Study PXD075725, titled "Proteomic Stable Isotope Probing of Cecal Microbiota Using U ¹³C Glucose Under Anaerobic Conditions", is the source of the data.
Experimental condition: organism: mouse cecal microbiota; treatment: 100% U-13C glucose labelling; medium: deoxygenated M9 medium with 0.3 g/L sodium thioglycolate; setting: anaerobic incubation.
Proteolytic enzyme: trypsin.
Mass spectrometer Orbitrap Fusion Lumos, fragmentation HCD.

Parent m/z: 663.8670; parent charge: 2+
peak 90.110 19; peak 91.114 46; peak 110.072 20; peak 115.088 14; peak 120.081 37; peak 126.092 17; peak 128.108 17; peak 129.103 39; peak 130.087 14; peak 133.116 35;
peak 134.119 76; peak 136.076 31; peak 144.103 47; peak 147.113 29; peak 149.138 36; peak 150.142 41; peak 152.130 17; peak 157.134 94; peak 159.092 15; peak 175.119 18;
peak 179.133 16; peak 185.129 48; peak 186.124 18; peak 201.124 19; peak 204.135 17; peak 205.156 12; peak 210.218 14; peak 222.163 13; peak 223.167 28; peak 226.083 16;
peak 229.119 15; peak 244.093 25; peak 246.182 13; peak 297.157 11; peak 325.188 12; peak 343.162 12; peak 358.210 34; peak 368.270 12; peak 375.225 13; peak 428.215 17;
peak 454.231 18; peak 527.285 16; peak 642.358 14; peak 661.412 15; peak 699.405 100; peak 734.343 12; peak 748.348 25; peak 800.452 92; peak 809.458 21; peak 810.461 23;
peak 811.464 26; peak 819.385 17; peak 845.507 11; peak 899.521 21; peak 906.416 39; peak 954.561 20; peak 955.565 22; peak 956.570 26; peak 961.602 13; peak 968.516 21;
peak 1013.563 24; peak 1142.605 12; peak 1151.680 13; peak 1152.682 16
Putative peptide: ALENVTPQVEVK - 99%
Mods: none
Formula: C58H99N15O20
Calculated mass: 1325.7191 Da
Precursor mass error: +0.3 ppm
Share of listed intensity explained: 35%
Cleavages seen: 8 of 11
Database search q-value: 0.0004
Stretches of unproven order: A1-L2, P7-V9
Fragment assignments: 129.103 -> y(1)-H2O | 130.087 -> y(1)-NH3 | 147.113 -> y(1) | 157.134 -> a(2) | 185.129 -> b(2) | 246.182 -> y(2) | 325.188 -> int. PQV | 343.162 -> int. ENV | 375.225 -> y(3) | 428.215 -> b(4) | 454.231 -> int. PQVE | 527.285 -> b(5) | 699.405 -> y(6) | 800.452 -> y(7) | 899.521 -> y(8) | 1013.563 -> y(9) | 1142.605 -> y(10)